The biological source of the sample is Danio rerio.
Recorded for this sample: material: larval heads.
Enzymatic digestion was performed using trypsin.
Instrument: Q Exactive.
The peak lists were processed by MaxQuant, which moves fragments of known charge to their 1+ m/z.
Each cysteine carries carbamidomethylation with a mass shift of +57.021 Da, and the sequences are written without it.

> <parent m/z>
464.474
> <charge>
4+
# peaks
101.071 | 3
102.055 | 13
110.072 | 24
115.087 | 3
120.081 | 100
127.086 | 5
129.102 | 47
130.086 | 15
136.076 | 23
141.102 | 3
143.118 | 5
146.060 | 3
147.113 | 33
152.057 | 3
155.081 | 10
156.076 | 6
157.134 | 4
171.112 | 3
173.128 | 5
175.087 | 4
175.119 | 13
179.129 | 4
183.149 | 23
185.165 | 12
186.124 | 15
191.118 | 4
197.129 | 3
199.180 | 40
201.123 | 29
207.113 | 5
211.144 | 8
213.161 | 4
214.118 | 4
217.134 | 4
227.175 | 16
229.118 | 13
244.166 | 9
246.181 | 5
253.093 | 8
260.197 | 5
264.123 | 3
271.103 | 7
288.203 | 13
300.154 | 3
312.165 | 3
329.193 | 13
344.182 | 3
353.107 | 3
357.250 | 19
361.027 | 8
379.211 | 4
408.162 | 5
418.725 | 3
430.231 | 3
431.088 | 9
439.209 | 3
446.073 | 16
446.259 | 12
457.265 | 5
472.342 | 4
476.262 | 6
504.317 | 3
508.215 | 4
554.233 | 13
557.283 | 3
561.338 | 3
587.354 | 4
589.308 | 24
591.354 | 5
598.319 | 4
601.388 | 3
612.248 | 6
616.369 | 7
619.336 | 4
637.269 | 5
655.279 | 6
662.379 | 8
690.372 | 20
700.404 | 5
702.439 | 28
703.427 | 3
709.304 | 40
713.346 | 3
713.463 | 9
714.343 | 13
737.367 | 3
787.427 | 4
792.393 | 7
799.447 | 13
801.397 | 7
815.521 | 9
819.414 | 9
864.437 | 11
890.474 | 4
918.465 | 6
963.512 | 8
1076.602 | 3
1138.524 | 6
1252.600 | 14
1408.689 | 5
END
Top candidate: VEAFARPFPMPGFHDH
Posterior probability: 90%
Alternative assignments: n/a
Modified residues: none
Molecular formula: C87H119N23O21S
Bonds covered: 7 of 15
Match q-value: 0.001
Order taken from the database: V1-E2, F4-M10, G12-F13
Labelled peaks:
102.055  imm(E)
110.072  imm(H)
120.081  imm(F)
156.076  y1+
201.123  a2+
229.118  b2+
253.093  y2-H2O+
271.103  y2+
300.154  b3+
408.162  y3+
439.209  PGFH internal
554.233  PGFHD internal
612.248  y5+
709.304  y6+